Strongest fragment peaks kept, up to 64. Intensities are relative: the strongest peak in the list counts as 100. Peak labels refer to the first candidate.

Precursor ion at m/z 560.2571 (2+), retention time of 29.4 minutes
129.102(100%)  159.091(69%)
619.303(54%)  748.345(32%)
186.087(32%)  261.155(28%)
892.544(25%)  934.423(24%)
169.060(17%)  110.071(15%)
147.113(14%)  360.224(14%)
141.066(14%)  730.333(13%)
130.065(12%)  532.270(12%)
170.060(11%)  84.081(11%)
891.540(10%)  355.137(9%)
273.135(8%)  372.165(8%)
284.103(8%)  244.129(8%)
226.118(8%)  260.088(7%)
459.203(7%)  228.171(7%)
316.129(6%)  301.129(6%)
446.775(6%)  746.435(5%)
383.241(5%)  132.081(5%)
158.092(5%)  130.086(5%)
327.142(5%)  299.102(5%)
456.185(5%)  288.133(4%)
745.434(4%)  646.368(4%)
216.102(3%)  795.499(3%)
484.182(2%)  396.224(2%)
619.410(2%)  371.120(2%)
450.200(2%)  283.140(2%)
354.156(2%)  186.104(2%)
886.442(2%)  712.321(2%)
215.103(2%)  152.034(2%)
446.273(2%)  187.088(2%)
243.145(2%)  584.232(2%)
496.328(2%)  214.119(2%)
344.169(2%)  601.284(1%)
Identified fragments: {"y1": 147.11, "y2": 261.16, "y3": 360.22, "y5": 532.27, "y6": 619.30, "y7": 748.35, "y8": 934.42, "b2": 186.09, "b3": 372.17, "y1-H2O": 129.10, "y1-NH3": 130.09, "y2-H2O": 243.15, "y2-NH3": 244.13, "y7-H2O": 730.33, "y8-NH3(2+)": 459.20, "b2-NH3": 169.06, "b3-H2O": 354.16, "b3-NH3": 355.14, "b4-NH3": 484.18, "a2": 158.09, "a3": 344.17, "internal-VN": 214.12, "internal-DV": 215.10, "internal-SGD": 260.09, "internal-NW-CO": 273.14, "internal-WE-CO": 288.13, "internal-NW": 301.13, "internal-WE": 316.13, "immonium K-NH3": 84.08, "immonium W": 159.09}
Peptide candidates: {"ANWESGDVNK": 0.99}
Chemical formula: C47H70N14O18 | Calculated monoisotopic mass: 1118.4993 Da | Precursor error: +0.4 ppm | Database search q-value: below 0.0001 | Order not shown by the fragments: A1-N2, G6-D7

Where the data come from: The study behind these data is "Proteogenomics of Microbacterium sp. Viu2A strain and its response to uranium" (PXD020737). The sample is from Microbacterium sp. Conditions of this sample: strain: Viu2A. The enzyme used for digestion was trypsin. Analysis was carried out on Q Exactive HF.